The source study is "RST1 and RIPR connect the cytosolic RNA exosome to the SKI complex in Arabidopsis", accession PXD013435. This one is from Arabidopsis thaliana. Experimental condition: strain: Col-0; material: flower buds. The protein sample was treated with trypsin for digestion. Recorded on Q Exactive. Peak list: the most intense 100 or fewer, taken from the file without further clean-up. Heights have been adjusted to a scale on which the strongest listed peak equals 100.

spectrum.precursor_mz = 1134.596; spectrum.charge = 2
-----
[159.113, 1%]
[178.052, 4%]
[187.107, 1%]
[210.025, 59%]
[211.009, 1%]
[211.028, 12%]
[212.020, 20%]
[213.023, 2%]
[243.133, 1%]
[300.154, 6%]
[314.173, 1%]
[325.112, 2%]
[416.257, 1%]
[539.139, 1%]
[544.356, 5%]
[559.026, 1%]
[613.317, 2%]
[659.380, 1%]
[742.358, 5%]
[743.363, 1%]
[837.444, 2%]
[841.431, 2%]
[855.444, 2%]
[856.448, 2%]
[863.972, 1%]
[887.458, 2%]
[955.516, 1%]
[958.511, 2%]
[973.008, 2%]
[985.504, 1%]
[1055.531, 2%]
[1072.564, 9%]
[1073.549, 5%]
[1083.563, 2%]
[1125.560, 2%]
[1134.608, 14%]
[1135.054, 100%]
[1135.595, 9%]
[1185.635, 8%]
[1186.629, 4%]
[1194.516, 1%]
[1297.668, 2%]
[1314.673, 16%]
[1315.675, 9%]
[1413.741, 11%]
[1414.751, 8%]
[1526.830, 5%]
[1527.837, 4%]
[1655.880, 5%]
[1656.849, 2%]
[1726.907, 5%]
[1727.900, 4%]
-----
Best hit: LGELEAELVEINANNDKLQR (0.99)
PTMs: none
Molecular formula: C96H162N28O35
Share of listed intensity explained: 34%
Backbone bonds with an ion: 13 of 19
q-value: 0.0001
Assignments:
- 1314.673: y11
- 1413.741: y12
- 1072.564: y9
- 1315.675: y11 iso1
- 1185.635: y10
- 1414.751: y12 iso1
- 300.154: b3
- 742.358: b7
- 1726.907: y15
- 1526.830: y13
- 544.356: y4
- 1655.880: y14
- 1186.629: y10 iso1
- 1727.900: y15 iso1
- 1527.837: y13 iso1
- 855.444: b8
- 613.317: b6
- 958.511: y8
- 837.444: b8-H2O
- 856.448: b8 iso1
- 1083.563: b10
- 1297.668: y11-NH3
- 1055.531: y9-NH3
- 887.458: y7
- 743.363: b7 iso1
- 416.257: y3
- 863.972: y15^2
- 243.133: internal EL
- 314.173: internal LEA
- 659.380: y5